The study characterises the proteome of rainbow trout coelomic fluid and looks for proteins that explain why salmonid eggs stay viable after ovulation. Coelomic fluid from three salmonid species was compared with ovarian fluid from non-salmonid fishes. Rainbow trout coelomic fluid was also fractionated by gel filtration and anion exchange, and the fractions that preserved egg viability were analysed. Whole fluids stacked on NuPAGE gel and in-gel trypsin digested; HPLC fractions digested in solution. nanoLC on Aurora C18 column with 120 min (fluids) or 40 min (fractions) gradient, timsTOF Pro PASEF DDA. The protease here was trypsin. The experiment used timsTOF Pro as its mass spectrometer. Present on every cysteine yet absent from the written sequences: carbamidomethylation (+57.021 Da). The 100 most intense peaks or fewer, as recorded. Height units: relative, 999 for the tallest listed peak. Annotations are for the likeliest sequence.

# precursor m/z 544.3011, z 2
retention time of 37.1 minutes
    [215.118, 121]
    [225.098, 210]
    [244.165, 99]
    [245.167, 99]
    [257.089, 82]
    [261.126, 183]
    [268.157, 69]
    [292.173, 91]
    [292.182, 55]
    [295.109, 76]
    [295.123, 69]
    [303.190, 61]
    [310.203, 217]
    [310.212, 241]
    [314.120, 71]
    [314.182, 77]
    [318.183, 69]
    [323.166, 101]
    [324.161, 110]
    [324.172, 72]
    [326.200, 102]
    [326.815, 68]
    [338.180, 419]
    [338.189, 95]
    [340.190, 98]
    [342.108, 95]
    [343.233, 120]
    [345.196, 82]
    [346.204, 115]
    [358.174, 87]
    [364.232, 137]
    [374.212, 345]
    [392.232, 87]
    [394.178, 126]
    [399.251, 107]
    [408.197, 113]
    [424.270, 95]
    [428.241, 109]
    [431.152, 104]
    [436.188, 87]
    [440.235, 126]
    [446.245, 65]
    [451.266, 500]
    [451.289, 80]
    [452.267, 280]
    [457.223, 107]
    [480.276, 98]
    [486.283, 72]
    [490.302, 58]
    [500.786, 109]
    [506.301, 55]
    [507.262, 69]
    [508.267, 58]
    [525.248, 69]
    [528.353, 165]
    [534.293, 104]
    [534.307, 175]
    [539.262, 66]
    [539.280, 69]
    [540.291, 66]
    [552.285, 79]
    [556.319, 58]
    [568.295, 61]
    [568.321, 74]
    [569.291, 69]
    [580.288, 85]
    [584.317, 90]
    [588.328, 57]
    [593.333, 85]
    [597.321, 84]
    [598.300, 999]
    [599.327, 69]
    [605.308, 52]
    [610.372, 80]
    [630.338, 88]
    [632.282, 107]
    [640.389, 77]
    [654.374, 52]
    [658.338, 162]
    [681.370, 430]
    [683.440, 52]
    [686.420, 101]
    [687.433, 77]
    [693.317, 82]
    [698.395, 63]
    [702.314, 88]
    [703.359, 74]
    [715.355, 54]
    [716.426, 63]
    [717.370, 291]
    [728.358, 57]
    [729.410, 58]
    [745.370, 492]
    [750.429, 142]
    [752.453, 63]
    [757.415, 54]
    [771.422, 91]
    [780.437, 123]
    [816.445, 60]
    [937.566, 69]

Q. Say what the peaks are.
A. 244.165 y2, 343.233 y3, 490.302 y4, 500.786 y8(2+), 225.098 b2, 338.180 b3, 451.266 b4, 598.300 b5, 745.370 b6, 686.420 y6-CH4SO, 580.288 b5-H2O, 681.370 b6-CH4SO, 780.437 b7-CH4SO, 717.370 a6, 364.232 internal HIL, 374.212 internal ILM[Oxidation], 394.178 internal M[Oxidation]FV, 408.197 internal LM[Oxidation]F, 507.262 internal LM[Oxidation]FV, 452.267 b4 M+1

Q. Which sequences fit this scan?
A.
  SHILM[Oxidation]FVPK | very strong, 99%

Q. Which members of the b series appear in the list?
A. b2, b3, b4, b5 and b6.